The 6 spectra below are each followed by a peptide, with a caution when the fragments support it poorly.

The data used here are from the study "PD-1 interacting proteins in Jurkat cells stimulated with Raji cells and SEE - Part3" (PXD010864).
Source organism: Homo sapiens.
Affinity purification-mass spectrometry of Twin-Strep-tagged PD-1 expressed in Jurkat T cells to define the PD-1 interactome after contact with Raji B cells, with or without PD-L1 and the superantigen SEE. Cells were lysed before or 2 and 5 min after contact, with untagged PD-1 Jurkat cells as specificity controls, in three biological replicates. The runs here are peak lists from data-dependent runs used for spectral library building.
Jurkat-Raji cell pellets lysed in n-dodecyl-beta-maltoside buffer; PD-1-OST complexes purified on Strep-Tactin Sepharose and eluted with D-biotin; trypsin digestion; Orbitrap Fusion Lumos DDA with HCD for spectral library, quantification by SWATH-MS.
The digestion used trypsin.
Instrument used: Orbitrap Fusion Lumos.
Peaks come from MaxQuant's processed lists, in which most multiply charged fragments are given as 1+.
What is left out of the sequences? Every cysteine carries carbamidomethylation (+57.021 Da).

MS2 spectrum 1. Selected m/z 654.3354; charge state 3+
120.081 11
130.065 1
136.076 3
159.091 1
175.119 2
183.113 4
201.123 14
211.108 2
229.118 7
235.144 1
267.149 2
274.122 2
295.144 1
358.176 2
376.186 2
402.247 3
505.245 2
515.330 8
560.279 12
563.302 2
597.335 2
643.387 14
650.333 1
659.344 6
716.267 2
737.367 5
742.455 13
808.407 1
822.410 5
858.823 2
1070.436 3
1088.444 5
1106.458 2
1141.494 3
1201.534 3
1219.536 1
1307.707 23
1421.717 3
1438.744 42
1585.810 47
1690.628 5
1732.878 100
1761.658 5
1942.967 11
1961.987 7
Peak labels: none
What it could be: not identified

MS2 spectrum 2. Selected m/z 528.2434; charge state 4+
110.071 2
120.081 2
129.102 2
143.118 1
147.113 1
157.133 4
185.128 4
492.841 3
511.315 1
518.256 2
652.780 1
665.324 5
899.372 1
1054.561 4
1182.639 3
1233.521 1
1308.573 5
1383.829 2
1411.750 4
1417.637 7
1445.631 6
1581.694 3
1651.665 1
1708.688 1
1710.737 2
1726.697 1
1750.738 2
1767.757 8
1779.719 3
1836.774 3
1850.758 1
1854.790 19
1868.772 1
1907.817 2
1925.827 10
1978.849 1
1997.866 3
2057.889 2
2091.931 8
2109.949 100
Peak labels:
110.071: imm H
120.081: imm F
129.102: y(1)-H2O+
147.113: y(1)+
157.133: a(2)+
185.128: b(2)+
518.256: y(4)+
665.324: y(5)+
1308.573: b(14)+
1417.637: a(15)+
1445.631: b(15)+
1710.737: y(15)+
1750.738: y(16)-NH3+
1767.757: y(16)+
1836.774: y(17)-H2O+
1854.790: y(17)+
1907.817: y(18)-H2O+
1925.827: y(18)+
1978.849: y(19)-H2O+
2109.949: precursor+
What it could be:
1) LAASGEGGLQELSGHFENQK and a calcium ion in place of two protons (+37.947 Da), position not fixed by the fragments (confidence 0.40)
2) none of these (confidence 0.60)

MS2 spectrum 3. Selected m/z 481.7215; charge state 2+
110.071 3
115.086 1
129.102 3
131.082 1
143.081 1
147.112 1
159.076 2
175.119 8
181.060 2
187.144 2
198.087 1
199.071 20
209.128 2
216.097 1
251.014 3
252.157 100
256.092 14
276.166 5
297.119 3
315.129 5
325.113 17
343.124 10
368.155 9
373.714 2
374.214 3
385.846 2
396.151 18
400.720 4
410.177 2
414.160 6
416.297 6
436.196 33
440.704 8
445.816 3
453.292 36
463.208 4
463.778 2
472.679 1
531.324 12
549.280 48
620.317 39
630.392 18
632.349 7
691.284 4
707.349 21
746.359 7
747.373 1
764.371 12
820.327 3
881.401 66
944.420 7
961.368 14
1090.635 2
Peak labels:
131.082: internal SA-CO
159.076: internal SA
175.119: y(1)+
181.060: b(2)-H2O+
198.087: internal GSA-H2O
199.071: b(2)+
216.097: internal GSA
256.092: b(3)+
276.166: y(2)+
315.129: a(4)+
325.113: b(4)-H2O+
343.124: b(4)+
396.151: b(5)-H2O+
414.160: b(5)+
436.196: y(3)+
549.280: y(4)+
620.317: y(5)+
707.349: y(6)+
746.359: y(7)-H2O+
764.371: y(7)+
What it could be:
1) TN[Ammonia-loss]GSALCTR (confidence 0.75)
2) none of these (confidence 0.25)

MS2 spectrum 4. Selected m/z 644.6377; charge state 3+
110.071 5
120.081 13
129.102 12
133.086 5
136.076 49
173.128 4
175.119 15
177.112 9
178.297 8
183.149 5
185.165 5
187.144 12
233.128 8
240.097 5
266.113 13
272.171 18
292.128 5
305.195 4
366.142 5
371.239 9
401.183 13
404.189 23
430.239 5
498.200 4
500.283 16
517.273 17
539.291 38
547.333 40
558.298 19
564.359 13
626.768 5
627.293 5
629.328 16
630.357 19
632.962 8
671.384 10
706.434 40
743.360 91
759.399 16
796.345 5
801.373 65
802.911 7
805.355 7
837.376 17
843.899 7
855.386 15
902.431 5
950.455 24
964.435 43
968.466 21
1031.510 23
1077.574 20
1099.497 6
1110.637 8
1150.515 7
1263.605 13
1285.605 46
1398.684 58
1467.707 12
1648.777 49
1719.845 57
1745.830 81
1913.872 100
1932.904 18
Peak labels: none
What it could be: unidentified

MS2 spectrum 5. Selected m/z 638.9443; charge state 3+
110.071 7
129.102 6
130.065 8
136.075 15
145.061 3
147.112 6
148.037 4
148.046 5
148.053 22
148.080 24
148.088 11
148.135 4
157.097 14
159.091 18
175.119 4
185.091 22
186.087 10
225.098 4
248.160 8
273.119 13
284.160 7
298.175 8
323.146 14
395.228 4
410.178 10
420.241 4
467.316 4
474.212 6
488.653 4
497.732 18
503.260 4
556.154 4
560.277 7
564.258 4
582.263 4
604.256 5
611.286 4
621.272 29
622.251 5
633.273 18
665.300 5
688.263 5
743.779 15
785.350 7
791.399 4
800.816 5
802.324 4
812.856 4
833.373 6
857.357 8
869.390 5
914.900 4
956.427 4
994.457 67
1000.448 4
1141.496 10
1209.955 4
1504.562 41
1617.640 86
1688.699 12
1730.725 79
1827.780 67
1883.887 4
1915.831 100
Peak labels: none
What it could be: none found

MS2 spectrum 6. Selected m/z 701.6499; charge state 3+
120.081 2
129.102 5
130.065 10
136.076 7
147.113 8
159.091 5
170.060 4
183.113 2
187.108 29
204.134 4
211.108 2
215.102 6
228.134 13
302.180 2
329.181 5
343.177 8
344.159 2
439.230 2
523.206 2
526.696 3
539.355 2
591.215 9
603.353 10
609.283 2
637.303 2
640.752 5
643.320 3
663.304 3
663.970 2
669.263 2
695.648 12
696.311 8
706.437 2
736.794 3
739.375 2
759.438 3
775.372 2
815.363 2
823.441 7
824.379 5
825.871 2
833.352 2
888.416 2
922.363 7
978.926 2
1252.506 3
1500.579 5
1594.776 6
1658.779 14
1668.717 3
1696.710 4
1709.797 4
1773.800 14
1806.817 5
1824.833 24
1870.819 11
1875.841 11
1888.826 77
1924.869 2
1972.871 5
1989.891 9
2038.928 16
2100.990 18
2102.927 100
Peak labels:
129.102: y(1)-H2O+
136.076: imm Y
147.113: y(1)+
187.108: a(2)+
215.102: b(2)+
302.180: y(5)++
539.355: y(5)-CH4SO+
603.353: y(5)+
663.304: y(18)+++
695.648: precursor-H2O+++
759.438: y(7)-CH4SO+
823.441: y(7)+
1500.579: b(14)+
1594.776: y(15)-CH4SO+
1658.779: y(15)+
1668.717: a(16)+
1696.710: b(16)+
1773.800: y(16)+
1824.833: y(17)-CH4SO+
1870.819: y(17)-H2O+
1888.826: y(17)+
2102.927: precursor+
What it could be:
1) DVDDGLQAAEEVGYPVM[Oxidation]IK with a potassium ion in place of a proton (+37.956 Da); the site is not settled (confidence 0.40)
2) none of these (confidence 0.60)